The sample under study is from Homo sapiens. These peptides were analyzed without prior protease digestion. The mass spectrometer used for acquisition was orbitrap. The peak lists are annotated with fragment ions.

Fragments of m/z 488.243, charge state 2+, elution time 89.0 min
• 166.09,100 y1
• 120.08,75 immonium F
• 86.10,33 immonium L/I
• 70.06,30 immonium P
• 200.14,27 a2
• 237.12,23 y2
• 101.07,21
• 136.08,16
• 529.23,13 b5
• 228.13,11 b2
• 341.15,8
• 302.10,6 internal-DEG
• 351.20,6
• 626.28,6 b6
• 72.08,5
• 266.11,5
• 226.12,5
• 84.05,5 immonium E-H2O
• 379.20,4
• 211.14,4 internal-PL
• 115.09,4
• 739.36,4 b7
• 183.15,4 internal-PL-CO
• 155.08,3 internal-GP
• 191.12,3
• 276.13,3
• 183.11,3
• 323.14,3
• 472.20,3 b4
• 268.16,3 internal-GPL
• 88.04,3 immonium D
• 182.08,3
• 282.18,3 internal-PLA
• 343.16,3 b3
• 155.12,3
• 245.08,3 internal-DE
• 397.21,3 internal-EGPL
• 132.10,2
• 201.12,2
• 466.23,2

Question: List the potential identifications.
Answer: NIDEGPLAF (confidence 99%)

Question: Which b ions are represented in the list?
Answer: b2, b3, b4, b5, b6 and b7.

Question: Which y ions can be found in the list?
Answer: y1 and y2.